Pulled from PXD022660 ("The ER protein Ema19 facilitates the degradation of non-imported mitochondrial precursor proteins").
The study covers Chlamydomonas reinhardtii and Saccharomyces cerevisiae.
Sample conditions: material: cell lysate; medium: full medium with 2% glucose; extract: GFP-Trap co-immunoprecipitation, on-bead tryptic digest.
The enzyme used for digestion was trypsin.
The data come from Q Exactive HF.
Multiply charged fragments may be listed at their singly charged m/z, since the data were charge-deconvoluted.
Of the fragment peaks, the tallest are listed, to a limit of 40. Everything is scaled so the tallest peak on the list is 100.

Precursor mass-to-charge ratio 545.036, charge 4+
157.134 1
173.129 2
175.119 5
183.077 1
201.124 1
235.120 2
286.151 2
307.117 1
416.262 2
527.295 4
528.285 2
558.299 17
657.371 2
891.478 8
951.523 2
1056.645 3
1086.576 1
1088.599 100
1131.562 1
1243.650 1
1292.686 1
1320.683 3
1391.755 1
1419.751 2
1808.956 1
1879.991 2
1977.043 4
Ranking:
1) (+42.01)-SAPAADHNAAKPIPHVPQASR (confidence 0.90)
Modifications: acetylation on the N-terminus
Chemical formula: C94H149N31O29
Theoretical neutral mass: 2176.1137 Da
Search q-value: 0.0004
From protein: Glycerol-3-phosphate O-acyltransferase 2 (GPT2, P36148)
Position in protein: 2-22
Organism: Saccharomyces cerevisiae
Interpreted peaks: 175.119: y1 | 183.077: b2-H2O | 558.299: y5 | 657.371: y6 | 891.478: y8 | 1808.956: y17 | 1879.991: y18 | 1977.043: y19